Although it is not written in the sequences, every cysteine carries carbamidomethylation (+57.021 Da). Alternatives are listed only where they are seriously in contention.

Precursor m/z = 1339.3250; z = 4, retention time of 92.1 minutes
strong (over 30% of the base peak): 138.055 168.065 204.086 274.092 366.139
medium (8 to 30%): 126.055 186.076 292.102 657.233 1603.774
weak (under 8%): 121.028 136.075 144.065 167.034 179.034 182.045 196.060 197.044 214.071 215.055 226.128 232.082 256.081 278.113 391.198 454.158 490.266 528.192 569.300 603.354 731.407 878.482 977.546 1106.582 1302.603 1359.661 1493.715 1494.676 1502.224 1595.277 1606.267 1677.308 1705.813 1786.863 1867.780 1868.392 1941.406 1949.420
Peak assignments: 136.075 Imm-Y | 138.055 ox HexNAc fragment | 144.065 ox HexNAc fragment | 168.065 ox HexNAc-2H2O | 186.076 ox HexNAc-H2O | 204.086 ox HexNAc | 278.113 b2 | 366.139 ox HexHexNAc | 391.198 b3 | 490.266 b4 | 528.192 ox Hex2HexNAc | 569.300 y5 | 603.354 b5 | 731.407 b7 | 878.482 b8 | 977.546 b9 | 1106.582 b10 | 1493.715 b15 | 1502.224 Y0++ | 1603.774 Y1++
Peptide matches:
* YNLVLGAFVEGSAGDSLTFHNNQSFSTK with an N-glycan of about 2351 Da, composition not settled - 90%
Neutral mass: 5353.271 Da

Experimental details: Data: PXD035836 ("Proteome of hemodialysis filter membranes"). Sample species: Homo sapiens. The sample: material: hemodialysis membrane eluate; clinical group: end stage renal disease; treatment: hemodialysis; extract: chaotropic buffer elution; time: day 9; method: Orbitrap Exploris 480 with FAIMS. Peptides were produced with trypsin as the protease. The data were collected using HCD fragmentation.